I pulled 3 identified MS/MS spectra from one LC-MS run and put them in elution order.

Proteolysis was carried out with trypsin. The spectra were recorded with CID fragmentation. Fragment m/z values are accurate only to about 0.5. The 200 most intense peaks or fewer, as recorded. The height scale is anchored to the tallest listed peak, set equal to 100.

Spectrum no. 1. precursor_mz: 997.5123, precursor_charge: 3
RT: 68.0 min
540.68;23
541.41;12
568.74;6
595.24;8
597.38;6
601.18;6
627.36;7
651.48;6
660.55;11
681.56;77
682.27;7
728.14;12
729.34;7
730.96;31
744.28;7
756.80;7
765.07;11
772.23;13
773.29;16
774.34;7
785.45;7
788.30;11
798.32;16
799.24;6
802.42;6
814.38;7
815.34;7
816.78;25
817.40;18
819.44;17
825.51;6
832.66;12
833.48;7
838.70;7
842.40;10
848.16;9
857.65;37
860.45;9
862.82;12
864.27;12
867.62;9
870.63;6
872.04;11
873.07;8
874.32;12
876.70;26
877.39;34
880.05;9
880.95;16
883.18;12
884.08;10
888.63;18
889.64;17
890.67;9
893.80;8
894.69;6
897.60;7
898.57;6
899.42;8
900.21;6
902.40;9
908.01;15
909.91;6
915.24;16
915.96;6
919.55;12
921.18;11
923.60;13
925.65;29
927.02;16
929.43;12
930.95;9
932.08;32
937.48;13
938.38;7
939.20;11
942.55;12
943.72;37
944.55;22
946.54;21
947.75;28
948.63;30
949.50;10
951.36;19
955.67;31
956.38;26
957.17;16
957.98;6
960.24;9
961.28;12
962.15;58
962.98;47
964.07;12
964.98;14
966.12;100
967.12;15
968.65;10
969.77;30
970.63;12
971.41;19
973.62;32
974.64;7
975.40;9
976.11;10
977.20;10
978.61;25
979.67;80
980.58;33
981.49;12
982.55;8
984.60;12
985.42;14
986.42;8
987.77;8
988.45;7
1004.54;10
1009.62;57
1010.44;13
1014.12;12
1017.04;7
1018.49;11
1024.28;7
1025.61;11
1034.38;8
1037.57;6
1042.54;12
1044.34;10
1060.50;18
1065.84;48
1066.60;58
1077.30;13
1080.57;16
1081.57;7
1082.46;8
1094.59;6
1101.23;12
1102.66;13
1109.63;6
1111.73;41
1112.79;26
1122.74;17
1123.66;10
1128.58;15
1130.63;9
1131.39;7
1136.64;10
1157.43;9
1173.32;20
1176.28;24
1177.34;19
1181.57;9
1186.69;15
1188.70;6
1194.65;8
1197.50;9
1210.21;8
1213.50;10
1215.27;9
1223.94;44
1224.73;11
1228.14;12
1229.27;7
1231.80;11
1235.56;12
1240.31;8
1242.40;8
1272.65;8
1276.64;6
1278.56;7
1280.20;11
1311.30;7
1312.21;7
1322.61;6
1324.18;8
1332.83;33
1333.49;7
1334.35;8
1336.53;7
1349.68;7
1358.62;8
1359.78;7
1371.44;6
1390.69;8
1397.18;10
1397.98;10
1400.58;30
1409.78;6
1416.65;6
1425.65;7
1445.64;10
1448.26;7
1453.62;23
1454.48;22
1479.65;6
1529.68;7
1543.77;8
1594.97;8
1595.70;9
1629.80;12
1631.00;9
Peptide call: VVQSMTTLISGLQGDVPAGSEGRPYVGGSK
Est. probability: 90%
Assigned peaks:
y14^2 681.56
y15^2 730.96
b8 860.45
y18^2 880.95
y19^2 937.48
y20^2 966.12
b9 973.62
b9 isotope 974.64
y21^2 1009.62
b10 1060.50
y22^2 1065.84
y23^2 1122.74
y11 1136.64
y24^2 1173.32
y25^2 1223.94
b25^2 1272.65
y27^2 1332.83
b13 1358.62
b13 isotope 1359.78
b16 1629.80

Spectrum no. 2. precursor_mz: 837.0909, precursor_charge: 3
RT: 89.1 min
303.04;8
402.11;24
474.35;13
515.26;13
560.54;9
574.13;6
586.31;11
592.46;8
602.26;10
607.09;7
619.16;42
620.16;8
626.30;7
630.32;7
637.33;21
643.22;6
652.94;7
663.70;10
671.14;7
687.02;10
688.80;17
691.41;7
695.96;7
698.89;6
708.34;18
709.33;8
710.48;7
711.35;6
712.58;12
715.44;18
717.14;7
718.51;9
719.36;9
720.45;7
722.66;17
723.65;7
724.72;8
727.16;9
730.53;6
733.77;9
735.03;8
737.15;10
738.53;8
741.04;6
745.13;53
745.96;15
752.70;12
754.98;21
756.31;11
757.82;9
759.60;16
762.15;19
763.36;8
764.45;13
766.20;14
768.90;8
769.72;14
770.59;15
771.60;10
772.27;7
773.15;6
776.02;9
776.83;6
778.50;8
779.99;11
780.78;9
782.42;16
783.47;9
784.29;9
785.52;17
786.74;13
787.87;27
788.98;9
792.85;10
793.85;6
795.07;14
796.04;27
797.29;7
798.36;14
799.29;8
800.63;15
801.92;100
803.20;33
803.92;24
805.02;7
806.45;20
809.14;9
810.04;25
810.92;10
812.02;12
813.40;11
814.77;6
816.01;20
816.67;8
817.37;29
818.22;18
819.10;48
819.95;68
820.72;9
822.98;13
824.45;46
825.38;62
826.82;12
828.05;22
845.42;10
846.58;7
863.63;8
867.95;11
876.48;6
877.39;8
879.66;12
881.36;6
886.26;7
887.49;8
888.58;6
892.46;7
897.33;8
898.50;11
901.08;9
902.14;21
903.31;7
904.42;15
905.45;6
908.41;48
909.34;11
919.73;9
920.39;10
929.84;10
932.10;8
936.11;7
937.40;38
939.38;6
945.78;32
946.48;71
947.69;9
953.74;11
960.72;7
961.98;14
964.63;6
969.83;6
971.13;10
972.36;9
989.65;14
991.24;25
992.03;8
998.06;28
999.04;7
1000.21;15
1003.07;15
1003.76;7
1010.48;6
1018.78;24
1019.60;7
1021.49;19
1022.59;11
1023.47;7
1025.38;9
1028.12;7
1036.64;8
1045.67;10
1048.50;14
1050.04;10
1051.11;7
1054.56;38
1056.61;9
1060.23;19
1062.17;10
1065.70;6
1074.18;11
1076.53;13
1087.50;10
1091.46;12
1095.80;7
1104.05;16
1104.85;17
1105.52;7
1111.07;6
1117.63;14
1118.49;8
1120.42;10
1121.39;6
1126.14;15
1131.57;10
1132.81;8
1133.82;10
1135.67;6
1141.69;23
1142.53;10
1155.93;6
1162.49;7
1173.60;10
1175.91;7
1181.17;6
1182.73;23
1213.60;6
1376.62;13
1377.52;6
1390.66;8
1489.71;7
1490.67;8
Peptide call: NLYDLPTSPEFLFQEEALVQR
Est. probability: 90%
Assigned peaks:
y2 303.04
y3 402.11
y4 515.26
y5 586.31
b5 619.16
b5 isotope 620.16
y6 715.44
y12^2 754.98
y13^2 803.20
b7 817.37
b7 isotope 818.22
b14-18^2 824.45
y15^2 897.33
b8 904.42
b8 isotope 905.45
y16^2 946.48
b17^2 998.06
b18^2 1054.56
y18^2 1060.23
b19^2 1104.05
y19^2 1141.69
b12 1390.66

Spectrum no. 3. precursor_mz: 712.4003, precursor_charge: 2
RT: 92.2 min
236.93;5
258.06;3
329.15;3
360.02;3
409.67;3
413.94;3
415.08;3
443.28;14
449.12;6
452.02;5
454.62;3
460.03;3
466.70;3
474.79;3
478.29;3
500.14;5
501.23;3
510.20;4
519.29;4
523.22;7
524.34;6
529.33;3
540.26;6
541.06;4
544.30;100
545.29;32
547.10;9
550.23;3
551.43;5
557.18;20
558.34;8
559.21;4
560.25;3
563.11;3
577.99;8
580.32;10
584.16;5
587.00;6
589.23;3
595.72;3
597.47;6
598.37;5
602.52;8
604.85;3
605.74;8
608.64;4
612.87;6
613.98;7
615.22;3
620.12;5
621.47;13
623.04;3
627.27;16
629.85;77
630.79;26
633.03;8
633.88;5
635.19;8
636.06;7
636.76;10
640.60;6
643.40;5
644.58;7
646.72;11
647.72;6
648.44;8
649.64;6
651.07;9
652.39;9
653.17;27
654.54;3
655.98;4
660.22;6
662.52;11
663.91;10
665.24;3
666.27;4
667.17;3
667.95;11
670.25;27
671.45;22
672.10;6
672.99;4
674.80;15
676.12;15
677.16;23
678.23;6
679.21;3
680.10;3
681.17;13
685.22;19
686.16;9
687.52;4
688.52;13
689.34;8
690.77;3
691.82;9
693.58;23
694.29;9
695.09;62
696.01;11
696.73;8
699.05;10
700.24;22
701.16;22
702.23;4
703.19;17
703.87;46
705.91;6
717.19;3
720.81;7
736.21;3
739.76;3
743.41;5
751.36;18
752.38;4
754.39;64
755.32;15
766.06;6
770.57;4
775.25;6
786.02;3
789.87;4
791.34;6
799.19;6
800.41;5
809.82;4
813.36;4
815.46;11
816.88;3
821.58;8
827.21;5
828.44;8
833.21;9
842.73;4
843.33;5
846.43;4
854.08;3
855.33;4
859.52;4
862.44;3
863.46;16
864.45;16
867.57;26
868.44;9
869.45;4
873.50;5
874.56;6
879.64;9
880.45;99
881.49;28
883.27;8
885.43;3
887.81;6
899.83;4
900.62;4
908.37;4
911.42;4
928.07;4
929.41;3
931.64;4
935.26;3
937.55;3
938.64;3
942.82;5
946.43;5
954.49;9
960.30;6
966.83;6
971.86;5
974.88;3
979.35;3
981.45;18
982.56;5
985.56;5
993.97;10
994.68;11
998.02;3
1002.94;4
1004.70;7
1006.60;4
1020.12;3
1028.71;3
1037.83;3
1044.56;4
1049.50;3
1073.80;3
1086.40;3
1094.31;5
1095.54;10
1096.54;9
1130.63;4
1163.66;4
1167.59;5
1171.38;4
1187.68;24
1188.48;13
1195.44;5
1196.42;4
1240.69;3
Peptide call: SGLANNLPLPPLAF
Est. probability: 90%
Assigned peaks:
b3 258.06
b4 329.15
b5 443.28
b6-17 540.26
y5 544.30
y5 isotope 545.29
b6 557.18
b6 isotope 558.34
b7-18 652.39
b7 670.25
y7 754.39
y7 isotope 755.32
b9-18 862.44
b9-17 863.46
y8 867.57
y8 isotope 868.44
b9 880.45
b9 isotope 881.49
y9 981.45
y9 isotope 982.56
y10 1095.54
b12 1187.68
b13-18 1240.69